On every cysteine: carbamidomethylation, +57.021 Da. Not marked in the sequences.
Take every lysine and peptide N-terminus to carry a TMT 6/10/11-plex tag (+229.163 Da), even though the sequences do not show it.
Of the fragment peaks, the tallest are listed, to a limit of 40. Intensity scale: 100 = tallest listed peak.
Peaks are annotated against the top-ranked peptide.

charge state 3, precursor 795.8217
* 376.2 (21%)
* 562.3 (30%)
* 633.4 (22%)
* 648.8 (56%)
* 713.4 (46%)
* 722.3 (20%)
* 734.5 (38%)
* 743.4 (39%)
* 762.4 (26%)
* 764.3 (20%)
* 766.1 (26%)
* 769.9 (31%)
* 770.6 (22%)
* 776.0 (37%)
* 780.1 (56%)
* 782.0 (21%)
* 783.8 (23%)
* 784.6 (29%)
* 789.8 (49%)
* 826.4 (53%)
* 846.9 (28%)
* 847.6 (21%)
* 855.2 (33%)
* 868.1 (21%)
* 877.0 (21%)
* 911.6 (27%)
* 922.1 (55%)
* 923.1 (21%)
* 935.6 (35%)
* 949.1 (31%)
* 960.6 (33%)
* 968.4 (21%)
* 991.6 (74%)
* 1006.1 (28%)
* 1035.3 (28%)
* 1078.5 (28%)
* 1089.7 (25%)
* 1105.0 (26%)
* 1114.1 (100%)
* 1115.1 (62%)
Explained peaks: 633.4: y4, 734.5: y5 +T, 847.6: y6 +L, 960.6: y7 +L, 1089.7: y8 +E, 991.6: y14++, 1035.3: y15++ +S, 648.8: b8++, 713.4: b9++ +E, 769.9: b10++ +L, 826.4: b11++ +L, 877.0: b12++ +T, 868.1: b12-H2O++, 911.6: b13-H2O++, 376.2: y1 or a2, 789.8: prec-H2O+++
First choice: SSPPLLKDELLTSLGK, probability 0.99
PTMs: only the fixed ones
Bonds covered: 7 of 15
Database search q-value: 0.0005
From protein: Aldo-keto reductase family 1 member D1 (Akr1d1, P31210)
Location: 234-249
Species: Rattus norvegicus
Measured neutral mass: 2384.443 Da

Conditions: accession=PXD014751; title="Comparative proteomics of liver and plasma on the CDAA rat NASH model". The specimen is from Rattus norvegicus. Enzyme: trypsin. The mass spectrometer used was Orbitrap Fusion Lumos, with CID as the fragmentation method. Low-resolution MS/MS; allow 0.5 m/z on fragment masses.